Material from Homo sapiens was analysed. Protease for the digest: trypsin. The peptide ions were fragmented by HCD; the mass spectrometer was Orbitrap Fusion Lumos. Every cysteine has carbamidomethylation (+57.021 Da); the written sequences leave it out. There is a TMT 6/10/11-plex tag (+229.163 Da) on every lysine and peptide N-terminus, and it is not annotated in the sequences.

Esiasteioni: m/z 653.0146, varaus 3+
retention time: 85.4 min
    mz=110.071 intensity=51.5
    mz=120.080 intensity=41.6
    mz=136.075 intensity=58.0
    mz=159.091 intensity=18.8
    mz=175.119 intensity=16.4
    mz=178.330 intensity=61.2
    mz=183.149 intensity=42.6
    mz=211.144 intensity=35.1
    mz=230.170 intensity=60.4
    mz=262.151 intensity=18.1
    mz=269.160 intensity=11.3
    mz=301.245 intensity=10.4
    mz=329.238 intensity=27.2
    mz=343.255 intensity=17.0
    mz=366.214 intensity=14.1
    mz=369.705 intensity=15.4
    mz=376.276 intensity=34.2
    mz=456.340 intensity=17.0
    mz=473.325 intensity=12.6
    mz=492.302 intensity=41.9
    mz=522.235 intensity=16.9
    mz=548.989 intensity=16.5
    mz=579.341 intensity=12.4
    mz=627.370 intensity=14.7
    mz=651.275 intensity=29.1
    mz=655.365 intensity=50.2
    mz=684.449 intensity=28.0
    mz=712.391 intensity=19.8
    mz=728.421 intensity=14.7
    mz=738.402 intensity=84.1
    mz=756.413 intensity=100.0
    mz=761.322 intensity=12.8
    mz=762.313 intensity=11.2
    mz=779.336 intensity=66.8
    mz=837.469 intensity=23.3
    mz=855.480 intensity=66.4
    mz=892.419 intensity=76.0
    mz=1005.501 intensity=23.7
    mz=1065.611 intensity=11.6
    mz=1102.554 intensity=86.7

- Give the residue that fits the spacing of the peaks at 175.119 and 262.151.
  They sit 87.032 apart, and that matches serine (S) (residue mass 87.032).

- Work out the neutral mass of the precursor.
  Result 1956.022 Da; calc: (m/z − 1.00728) × 3.

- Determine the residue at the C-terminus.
  The residue is arginine (R).

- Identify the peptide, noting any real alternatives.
  VYYTVPLIQEMESR 99%

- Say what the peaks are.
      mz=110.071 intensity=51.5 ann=none
    mz=120.080 intensity=41.6 ann=none
    mz=136.075 intensity=58.0 ann=immonium Y
    mz=159.091 intensity=18.8 ann=none
    mz=175.119 intensity=16.4 ann=y(1)
    mz=178.330 intensity=61.2 ann=none
    mz=183.149 intensity=42.6 ann=int. PL-CO
    mz=211.144 intensity=35.1 ann=int. PL
    mz=230.170 intensity=60.4 ann=cleaved tag
    mz=262.151 intensity=18.1 ann=y(2)
    mz=269.160 intensity=11.3 ann=none
    mz=301.245 intensity=10.4 ann=a(1)
    mz=329.238 intensity=27.2 ann=b(1)
    mz=343.255 intensity=17.0 ann=none
    mz=366.214 intensity=14.1 ann=none
    mz=369.705 intensity=15.4 ann=none
    mz=376.276 intensity=34.2 ann=none
    mz=456.340 intensity=17.0 ann=none
    mz=473.325 intensity=12.6 ann=none
    mz=492.302 intensity=41.9 ann=b(2)
    mz=522.235 intensity=16.9 ann=y(4)
    mz=548.989 intensity=16.5 ann=none
    mz=579.341 intensity=12.4 ann=none
    mz=627.370 intensity=14.7 ann=a(3)
    mz=651.275 intensity=29.1 ann=y(5)
    mz=655.365 intensity=50.2 ann=b(3)
    mz=684.449 intensity=28.0 ann=none
    mz=712.391 intensity=19.8 ann=none
    mz=728.421 intensity=14.7 ann=a(4)
    mz=738.402 intensity=84.1 ann=b(4)-H2O
    mz=756.413 intensity=100.0 ann=b(4)
    mz=761.322 intensity=12.8 ann=y(6)-H2O
    mz=762.313 intensity=11.2 ann=y(6)-NH3
    mz=779.336 intensity=66.8 ann=y(6)
    mz=837.469 intensity=23.3 ann=b(5)-H2O
    mz=855.480 intensity=66.4 ann=b(5)
    mz=892.419 intensity=76.0 ann=y(7)
    mz=1005.501 intensity=23.7 ann=y(8)
    mz=1065.611 intensity=11.6 ann=b(7)
    mz=1102.554 intensity=86.7 ann=y(9)